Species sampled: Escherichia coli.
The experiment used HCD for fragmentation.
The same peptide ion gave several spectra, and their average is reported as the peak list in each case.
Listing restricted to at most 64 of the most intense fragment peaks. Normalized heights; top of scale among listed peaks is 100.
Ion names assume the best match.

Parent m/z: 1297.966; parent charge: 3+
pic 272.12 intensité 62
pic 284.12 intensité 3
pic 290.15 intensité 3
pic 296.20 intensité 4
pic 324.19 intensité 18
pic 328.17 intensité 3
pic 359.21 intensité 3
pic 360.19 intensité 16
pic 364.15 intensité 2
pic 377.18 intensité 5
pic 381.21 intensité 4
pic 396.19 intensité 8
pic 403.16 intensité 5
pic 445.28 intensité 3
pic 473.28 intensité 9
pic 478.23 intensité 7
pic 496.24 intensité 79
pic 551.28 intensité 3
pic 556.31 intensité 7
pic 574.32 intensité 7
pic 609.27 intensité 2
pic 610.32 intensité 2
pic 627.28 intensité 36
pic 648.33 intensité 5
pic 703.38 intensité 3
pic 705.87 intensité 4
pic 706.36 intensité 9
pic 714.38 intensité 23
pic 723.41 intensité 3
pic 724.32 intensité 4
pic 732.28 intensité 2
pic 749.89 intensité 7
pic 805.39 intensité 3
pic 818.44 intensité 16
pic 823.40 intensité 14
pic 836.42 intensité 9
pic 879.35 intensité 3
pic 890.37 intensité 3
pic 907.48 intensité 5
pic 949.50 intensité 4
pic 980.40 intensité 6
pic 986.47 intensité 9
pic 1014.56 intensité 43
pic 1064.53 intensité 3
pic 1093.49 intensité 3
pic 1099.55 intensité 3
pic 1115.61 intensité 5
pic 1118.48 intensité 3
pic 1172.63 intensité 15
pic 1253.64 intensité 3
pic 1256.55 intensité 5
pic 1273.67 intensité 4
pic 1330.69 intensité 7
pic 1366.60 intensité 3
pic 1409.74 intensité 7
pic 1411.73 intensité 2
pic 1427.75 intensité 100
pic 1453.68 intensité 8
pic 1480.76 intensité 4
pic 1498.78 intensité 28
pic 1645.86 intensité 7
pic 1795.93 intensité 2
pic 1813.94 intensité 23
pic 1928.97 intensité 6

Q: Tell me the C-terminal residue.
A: It is arginine (R).

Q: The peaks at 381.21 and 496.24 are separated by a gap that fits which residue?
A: The residue mass of aspartate (D) is 115.03, which matches the gap of 115.03.

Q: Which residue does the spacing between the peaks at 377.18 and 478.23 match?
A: The spacing comes out at 101.05. That corresponds to threonine (T), residue mass 101.05.

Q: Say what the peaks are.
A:
290.15 y2
377.18 y3
478.23 y4
648.33 y6
818.44 y8
1014.56 y10
1115.61 y11
1172.63 y12
1273.67 y13
1330.69 y14
1427.75 y15
714.38 y15++
1498.78 y16
749.89 y16++
1645.86 y17
1813.94 y19
907.48 y19++
1928.97 y20
324.19 b3
381.21 b4
496.24 b5
627.28 b6
823.40 b8
986.47 b9
1099.55 b10
1409.74 y15-H2O
1795.93 y19-H2O
609.27 b6-H2O
805.39 b8-H2O
296.20 a3
272.12 int(VGD)
284.12 int(DPA)
328.17 int(MPV)
360.19 int(PVY)
364.15 int(TFD)
403.16 int(VGDM)
473.28 int(PVYL)
574.32 int(PVYLT)

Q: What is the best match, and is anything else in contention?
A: Q(pyro)IVGDMPVYLTFDIDC(cam)LDPAFAPGTGTPVIGGLTSDR (confidence 99%)

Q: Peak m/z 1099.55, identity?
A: You are looking at b10 at m/z 1099.55, which corresponds to the first 10 residues (QIVGDMPVYL), charge 1+.